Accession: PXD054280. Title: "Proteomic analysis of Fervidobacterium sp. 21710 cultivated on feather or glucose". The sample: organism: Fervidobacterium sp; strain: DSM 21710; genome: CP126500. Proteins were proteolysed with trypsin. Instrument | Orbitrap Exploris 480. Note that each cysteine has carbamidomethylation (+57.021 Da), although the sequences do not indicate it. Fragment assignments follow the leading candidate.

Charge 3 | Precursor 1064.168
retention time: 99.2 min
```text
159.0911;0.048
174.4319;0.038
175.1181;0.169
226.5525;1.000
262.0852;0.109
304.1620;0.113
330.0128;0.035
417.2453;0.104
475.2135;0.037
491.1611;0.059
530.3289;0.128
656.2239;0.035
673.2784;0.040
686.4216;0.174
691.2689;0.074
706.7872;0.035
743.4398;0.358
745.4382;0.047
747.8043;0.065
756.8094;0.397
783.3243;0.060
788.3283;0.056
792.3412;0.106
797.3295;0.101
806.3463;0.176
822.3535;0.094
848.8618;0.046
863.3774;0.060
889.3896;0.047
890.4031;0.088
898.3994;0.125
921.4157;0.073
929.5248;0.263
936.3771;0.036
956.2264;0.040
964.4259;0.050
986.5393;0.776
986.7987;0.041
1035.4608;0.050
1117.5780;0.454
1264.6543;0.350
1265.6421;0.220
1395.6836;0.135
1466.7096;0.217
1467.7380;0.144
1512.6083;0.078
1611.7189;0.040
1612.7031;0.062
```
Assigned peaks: y1 +R (175.1181) | y2 +E (304.1620) | y3 +I (417.2453) | y4 +L (530.3289) | y6 +GV (686.4216) | y7 +G (743.4398) | y8 +W (929.5248) | y9 +G (986.5393) | y10 +M (1117.5780) | y11 +F (1264.6543) | y12 +M (1395.6836) | y13 +A (1466.7096) | b2 +TC (262.0852) | b4 +ND (491.1611) | b6 +TV (691.2689) | b14 (1512.6083) | b14 2+ (756.8094) | b15 2+ +V (806.3463) | b17 2+ +IA (898.3994) | b14-H2O 2+ (747.8043) | b15-H2O 2+ (797.3295) | imm(W) (159.0911)
Top candidate: TCNDTVSKETSSSDVIAMFMGWGGVLIER (99%)
Chemical formula: C135H216N36O47S3; Theoretical neutral mass: 3189.4781 Da; Share of listed intensity explained: 63%; Bond coverage: 17 of 28; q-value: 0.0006; Protein match: ABC transporter substrate-binding protein (ENL60_01750, A0A7V4KD55); Measured neutral mass: 3189.482 Da; Residues the ladder does not order: T1-C2, N3-D4, T5-V6, S7-D14, G24-V25